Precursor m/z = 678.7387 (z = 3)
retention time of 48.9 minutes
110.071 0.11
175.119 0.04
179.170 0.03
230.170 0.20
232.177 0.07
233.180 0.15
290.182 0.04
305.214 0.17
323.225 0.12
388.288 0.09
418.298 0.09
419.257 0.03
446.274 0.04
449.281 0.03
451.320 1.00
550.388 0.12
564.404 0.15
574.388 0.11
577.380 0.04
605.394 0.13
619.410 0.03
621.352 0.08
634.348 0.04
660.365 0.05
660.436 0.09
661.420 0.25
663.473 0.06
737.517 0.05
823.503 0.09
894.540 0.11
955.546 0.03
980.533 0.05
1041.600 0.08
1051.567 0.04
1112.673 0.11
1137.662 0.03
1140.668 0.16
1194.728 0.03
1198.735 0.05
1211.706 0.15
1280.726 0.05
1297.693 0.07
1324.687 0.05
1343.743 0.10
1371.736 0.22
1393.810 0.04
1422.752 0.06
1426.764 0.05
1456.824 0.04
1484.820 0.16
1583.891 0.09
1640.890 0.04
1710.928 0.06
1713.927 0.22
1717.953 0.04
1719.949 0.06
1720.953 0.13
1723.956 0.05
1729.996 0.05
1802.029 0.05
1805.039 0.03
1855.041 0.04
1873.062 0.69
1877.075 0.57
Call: [TMTpro]-K[TMTpro]C[Carbamidomethyl]SGVAC[Carbamidomethyl]LVK[TMTpro]
Confidence: 99%
Could also be: n/a
Elemental formula: C70[13C]21H159N17[15N]6O23S2
Explained intensity: 39%
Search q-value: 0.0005
Source protein: Actin nucleation-promoting factor WASL (Wasl, O08816)
Observed mass: 2033.194 Da
Fragment matches:
305.21 → cleaved tag
449.28 → b2(2+)
451.32 → y1
550.39 → y2
663.47 → y3
737.52 → b1
823.50 → y4
894.54 → y5
1041.60 → b4
1112.67 → a5
1137.66 → y8
1140.67 → b5
1211.71 → b6
1297.69 → y9
1343.74 → a7
1371.74 → b7
1456.82 → a8
1484.82 → b8
1583.89 → b9

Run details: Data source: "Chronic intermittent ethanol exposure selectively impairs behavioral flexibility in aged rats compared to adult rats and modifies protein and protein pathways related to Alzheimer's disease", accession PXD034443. Sample: Rattus norvegicus. The enzyme used for digestion was trypsin. MS used: Q Exactive HF.